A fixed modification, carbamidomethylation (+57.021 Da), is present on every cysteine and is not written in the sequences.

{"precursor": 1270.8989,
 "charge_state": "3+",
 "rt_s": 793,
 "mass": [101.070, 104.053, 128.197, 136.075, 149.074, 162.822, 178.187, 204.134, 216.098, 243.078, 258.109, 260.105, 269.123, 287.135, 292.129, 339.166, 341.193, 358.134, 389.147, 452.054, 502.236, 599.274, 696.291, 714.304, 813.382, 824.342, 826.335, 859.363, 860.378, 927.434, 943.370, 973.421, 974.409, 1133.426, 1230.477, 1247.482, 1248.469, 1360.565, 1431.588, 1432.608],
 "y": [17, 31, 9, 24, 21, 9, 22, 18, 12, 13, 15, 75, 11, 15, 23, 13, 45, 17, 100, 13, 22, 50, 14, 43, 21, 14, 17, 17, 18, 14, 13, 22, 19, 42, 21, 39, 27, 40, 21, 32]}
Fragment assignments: 389.147 = b(3), 260.105 = b(2), 599.274 = y(5), 341.193 = y(3), 714.304 = y(6), 1133.426 = y(9), 1360.565 = y(11), 1247.482 = y(10), 104.053 = imm M, 136.075 = imm Y, 292.129 = int YQ, 502.236 = b(4), 973.421 = y(8), 1431.588 = y(12), 813.382 = y(7), 204.134 = y(2), 101.070 = imm Q, 859.363 = b(7), 358.134 = int NNE, 258.109 = int QE, 287.135 = int QAS, 696.291 = y(6)-H2O, 243.078 = b(2)-NH3, 216.098 = int SQ, 269.123 = int QAS-H2O
Top hit: MQELNNEINM[+15.9949]QQTVIYQASQALNCCVDEEHGK
How sure: good, 90%
Mods: oxidation on M10
Monoisotopic mass: 3809.6753 Da
Precursor error: -0.1 ppm
Cleavages seen: 14 of 31
Residues whose order the peaks leave open: M1-Q2, N5-E7, I8-Q20, G31-K32

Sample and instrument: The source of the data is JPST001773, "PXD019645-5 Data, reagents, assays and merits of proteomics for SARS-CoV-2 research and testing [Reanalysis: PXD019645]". The peptides result from digestion with trypsin. The instrument was Orbitrap Fusion Lumos.